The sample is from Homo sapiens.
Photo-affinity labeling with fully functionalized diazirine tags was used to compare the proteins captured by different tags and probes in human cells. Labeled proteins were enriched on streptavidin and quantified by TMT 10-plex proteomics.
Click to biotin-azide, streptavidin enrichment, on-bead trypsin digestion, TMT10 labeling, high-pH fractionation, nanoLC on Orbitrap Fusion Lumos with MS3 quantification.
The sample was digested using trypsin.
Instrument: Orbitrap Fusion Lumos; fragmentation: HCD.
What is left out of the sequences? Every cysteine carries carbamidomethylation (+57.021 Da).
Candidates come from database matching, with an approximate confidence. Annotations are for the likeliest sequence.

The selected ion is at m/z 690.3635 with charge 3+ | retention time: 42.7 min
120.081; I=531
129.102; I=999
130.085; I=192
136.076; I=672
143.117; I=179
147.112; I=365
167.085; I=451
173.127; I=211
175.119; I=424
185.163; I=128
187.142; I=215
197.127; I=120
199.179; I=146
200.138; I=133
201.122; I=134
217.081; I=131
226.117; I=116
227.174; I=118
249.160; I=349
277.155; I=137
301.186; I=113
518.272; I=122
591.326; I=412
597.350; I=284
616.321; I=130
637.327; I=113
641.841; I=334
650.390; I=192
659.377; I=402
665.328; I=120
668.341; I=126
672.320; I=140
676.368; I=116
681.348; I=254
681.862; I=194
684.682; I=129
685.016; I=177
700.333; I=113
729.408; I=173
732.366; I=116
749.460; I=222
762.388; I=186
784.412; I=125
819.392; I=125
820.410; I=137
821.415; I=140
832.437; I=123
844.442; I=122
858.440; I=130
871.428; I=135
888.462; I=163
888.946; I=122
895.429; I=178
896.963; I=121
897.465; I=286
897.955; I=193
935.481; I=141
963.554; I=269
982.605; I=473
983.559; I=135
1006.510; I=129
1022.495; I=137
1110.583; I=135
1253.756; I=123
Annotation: 147.112 (y1), 301.186 (y3), 616.321 (y6), 729.408 (y7), 858.440 (y8), 832.437 (y15^2+), 896.963 (y16^2+), 277.155 (b2), 129.102 (y1-H2O), 130.085 (y1-NH3), 888.462 (y16-NH3^2+), 249.160 (a2), 684.682 (p-NH3^3+), 136.076 (immonium Y), 685.016 (p-NH3^3+ 13C)
Assignment: LYEGKTKEVYELLDSPGK (strong, 90%)
Modified residues: none
Intensity explained: 29%
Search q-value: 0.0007
Protein match: Bifunctional phosphoribosylaminoimidazole carboxylase/phosphoribosylaminoimidazole succinocarboxamide synthetase (PAICS, P22234)
Residues: 13-30
Neutral mass: 2068.069 Da